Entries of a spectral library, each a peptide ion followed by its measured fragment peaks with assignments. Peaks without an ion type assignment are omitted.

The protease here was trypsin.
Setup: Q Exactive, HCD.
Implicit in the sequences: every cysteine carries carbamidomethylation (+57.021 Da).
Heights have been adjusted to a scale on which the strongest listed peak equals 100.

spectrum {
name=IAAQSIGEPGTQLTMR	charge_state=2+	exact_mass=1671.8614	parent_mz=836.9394
mz[157.134]=7 a2
mz[175.119]=19 y1
mz[185.128]=22 b2
mz[187.071]=5 internal-GE
mz[200.102]=10 internal-AQ
mz[201.124]=5 internal-SI
mz[216.098]=5 internal-QS
mz[256.166]=8 b3
mz[271.140]=8 internal-AAQ
mz[287.135]=5 internal-AQS
mz[384.226]=9 b4
mz[407.203]=5 y3
mz[453.246]=12 b5-H2O
mz[471.257]=10 b5
mz[566.326]=5 b6-H2O
mz[700.354]=5 y13-H2O 2+
mz[770.399]=6 b8
mz[903.471]=100 y8
mz[1032.512]=14 y9
mz[1089.535]=87 y10
mz[1202.620]=20 y11
mz[1289.650]=32 y12
}
Estimated probability: 99%